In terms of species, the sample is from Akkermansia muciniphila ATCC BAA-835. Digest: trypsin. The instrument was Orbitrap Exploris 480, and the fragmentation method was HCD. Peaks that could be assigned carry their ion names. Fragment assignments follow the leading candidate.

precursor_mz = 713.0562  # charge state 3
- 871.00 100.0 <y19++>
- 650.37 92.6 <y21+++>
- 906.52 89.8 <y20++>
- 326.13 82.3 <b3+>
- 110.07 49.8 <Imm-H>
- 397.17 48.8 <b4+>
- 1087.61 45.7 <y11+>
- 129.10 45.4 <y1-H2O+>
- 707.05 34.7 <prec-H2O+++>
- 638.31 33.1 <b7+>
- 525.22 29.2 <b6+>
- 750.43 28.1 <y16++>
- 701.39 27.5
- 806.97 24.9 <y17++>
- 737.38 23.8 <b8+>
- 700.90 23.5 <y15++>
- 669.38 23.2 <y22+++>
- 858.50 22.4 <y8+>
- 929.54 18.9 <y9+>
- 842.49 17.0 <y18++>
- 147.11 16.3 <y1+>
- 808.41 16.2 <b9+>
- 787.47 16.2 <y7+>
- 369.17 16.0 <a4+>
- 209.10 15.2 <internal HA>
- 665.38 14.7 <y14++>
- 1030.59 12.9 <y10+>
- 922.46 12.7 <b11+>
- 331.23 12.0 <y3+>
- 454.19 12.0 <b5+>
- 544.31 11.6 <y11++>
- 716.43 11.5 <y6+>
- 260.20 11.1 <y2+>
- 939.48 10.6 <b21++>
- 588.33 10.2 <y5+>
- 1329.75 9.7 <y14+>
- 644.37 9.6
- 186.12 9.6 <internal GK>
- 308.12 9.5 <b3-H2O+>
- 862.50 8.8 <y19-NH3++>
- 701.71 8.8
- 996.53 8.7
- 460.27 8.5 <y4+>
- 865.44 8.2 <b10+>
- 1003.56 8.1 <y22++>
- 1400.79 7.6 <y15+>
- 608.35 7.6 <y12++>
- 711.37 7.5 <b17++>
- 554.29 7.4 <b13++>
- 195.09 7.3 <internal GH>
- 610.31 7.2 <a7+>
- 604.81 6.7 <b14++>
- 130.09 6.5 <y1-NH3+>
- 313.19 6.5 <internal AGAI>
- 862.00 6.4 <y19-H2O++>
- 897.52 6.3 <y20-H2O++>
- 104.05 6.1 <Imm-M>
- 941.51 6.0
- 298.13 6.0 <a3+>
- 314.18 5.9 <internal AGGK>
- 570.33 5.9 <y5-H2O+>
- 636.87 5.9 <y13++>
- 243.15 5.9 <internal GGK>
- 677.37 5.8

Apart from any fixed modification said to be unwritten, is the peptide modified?
No, nothing to report.

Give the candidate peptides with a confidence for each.
MGHAGAIVAGGKGTAAAKQEALK
Match confidence: 99%